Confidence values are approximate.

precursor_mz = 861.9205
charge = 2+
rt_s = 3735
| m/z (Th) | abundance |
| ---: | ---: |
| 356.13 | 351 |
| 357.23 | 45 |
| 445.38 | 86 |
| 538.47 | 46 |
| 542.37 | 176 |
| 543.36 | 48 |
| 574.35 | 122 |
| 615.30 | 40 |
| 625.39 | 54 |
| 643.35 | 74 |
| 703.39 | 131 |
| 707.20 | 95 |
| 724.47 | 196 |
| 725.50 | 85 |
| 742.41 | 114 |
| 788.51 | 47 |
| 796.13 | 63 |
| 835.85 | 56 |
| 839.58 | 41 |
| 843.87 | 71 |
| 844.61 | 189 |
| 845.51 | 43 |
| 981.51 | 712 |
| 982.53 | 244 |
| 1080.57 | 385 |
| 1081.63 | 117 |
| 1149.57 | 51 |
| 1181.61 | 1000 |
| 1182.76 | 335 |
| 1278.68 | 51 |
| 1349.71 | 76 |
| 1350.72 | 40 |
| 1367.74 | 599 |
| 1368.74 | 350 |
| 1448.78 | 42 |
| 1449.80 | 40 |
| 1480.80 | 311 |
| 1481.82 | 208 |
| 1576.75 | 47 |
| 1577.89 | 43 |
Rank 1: NQLWTVDYEEGLQK
How sure: 99%
Calculated mass: 1721.8261 Da | Cleavages seen: 10 of 13 | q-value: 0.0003 | Residues whose order the peaks leave open: N1-Q2, D7-Y8, G11-L12
Labelled peaks:
| m/z | ion |
|---|---|
| 356.13 | b3 |
| 357.23 | b3 iso1 |
| 445.38 | y4 |
| 542.37 | b4 |
| 543.36 | b4 iso1 |
| 574.35 | y5 |
| 615.30 | a5 |
| 625.39 | b5-H2O |
| 643.35 | b5 |
| 703.39 | y6 |
| 724.47 | b6-H2O |
| 742.41 | b6 |
| 796.13 | y13-H2O++ |
| 839.58 | b7-H2O |
| 981.51 | y8 |
| 982.53 | y8 iso1 |
| 1080.57 | y9 |
| 1081.63 | y9 iso1 |
| 1149.57 | b9 |
| 1181.61 | y10 |
| 1182.76 | y10 iso1 |
| 1278.68 | b10 |
| 1349.71 | y11-H2O |
| 1367.74 | y11 |
| 1368.74 | y11 iso1 |
| 1448.78 | b12 |
| 1449.80 | b12 iso1 |
| 1480.80 | y12 |
| 1481.82 | y12 iso1 |
| 1576.75 | b13 |
| 1577.89 | b13 iso1 |

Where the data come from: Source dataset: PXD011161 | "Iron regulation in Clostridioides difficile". Organism: Clostridioides difficile 050-P50-2011. The sample: material: cells (cytoplasmic proteome); genotype: wild type; treatment: high iron; dose: 15 µM iron; time: exponential growth phase; medium: Clostridium difficile minimal medium (CDMM). Peptides were generated by digestion with trypsin. Precursors were fragmented using CID; instrument: LTQ Orbitrap Elite. Fragments were measured at unit resolution, so match them within 0.5 m/z.